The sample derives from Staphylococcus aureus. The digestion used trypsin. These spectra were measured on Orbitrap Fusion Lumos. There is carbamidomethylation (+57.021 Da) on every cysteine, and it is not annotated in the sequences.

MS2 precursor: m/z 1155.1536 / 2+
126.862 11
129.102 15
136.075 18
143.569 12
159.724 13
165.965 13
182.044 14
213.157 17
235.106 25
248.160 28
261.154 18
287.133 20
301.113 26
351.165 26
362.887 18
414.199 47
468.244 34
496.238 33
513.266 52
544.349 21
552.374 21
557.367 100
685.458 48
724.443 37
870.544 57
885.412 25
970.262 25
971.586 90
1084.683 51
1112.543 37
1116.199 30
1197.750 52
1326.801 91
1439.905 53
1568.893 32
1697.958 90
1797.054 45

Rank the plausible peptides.
VLDNAVEELELITGQKPLVTK
Certainty: 99%

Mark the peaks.
129.102 is y1-H2O, 213.157 is b2, 248.160 is y2, 287.133 is int. TGQ, 301.113 is int. DNA, 414.199 is int. LDNA, 496.238 is b5-NH3, 513.266 is b5, 557.367 is y5, 685.458 is y6, 870.544 is y8, 971.586 is y9, 1084.683 is y10, 1112.543 is b10, 1197.750 is y11, 1326.801 is y12, 1439.905 is y13, 1697.958 is y15, 1797.054 is y16